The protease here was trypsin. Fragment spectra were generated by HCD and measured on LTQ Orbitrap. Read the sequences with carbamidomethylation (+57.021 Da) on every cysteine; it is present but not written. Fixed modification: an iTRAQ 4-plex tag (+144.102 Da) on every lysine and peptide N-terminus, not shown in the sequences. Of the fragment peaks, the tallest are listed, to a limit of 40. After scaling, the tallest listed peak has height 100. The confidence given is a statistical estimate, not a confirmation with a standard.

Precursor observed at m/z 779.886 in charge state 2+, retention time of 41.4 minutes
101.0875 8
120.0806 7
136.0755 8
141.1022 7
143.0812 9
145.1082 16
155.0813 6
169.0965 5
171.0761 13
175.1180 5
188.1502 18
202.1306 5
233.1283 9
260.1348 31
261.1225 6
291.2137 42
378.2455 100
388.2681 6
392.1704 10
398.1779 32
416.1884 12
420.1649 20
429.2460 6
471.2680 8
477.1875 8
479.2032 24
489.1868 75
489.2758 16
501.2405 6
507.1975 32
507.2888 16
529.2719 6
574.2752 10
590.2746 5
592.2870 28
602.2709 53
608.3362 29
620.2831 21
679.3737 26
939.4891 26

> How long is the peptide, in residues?
A total of 11 residues.

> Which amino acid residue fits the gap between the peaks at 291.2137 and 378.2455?
The gap amounts to 87.0318; the matching residue is serine (S) at residue mass 87.0320.

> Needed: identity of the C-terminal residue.
That is lysine (K).

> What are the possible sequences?
- DCSLPYATESK | 0.99

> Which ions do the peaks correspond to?
291.21 y1 | 378.25 y2 | 507.29 y3 | 608.34 y4 | 679.37 y5 | 939.49 y7 | 260.13 b1 | 420.16 b2 | 507.20 b3 | 620.28 b4 | 489.28 y3-18 | 489.19 b3-18 | 602.27 b4-18 | 392.17 a2 | 479.20 a3 | 592.29 a4 | 233.13 internal PY-28 | 261.12 internal PY | 136.08 imm. Y | 145.11 intact tag

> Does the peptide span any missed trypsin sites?
No site was missed.